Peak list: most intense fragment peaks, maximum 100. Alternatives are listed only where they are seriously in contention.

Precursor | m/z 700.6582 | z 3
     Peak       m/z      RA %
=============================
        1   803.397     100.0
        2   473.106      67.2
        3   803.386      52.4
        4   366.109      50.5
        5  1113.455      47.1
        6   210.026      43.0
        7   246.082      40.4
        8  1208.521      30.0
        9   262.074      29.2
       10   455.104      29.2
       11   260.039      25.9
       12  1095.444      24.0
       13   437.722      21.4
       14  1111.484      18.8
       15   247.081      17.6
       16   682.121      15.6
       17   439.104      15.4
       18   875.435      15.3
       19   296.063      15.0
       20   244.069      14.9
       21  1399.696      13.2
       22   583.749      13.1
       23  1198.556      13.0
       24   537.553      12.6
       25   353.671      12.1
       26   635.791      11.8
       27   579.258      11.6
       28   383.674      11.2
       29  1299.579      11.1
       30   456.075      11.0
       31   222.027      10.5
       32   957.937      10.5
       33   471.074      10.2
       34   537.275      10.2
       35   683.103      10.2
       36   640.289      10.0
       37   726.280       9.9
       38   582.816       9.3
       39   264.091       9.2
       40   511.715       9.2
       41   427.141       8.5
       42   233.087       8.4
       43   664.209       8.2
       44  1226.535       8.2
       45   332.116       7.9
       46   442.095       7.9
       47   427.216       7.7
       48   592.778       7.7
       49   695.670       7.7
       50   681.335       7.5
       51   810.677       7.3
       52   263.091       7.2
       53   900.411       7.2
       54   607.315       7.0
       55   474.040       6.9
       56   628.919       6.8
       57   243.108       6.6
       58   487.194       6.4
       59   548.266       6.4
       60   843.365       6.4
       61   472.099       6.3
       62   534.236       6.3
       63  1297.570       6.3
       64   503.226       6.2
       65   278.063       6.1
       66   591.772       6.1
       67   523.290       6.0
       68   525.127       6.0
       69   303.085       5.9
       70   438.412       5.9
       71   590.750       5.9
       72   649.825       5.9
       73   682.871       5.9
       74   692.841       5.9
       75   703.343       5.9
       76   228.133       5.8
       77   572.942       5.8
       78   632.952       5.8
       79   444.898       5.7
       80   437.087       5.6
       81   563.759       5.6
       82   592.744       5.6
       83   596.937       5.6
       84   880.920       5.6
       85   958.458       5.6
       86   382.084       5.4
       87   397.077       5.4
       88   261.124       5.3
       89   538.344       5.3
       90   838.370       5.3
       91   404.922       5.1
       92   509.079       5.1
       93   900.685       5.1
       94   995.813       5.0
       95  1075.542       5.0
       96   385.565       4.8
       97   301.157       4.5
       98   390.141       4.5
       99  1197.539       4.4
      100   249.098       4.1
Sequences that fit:
1. SVNSDGHQSNSIAPISEDSR	strong
Monoisotopic mass: 2098.9516 Da | Mass error: +0.6 ppm | Taxon: Saccharomyces cerevisiae | Neutral mass: 2098.953 Da
Marked peaks: [(353.67, "y6++"), (437.72, "y8++"), (640.29, "b13-H2O++"), (803.39, "y7"), (900.41, "y17++"), (1095.44, "b11-H2O"), (1113.46, "b11"), (1208.52, "b12-H2O"), (1226.54, "b12"), (1297.57, "b13")]

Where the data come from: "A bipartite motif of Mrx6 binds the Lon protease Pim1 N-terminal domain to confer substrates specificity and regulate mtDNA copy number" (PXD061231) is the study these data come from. The biological source of the sample is Saccharomyces cerevisiae. Recorded for this sample: material: mitochondria. Peptides were produced with trypsin as the protease. MS instrument: impact II. Fragments with a clear isotope pattern were recalculated as singly charged ions.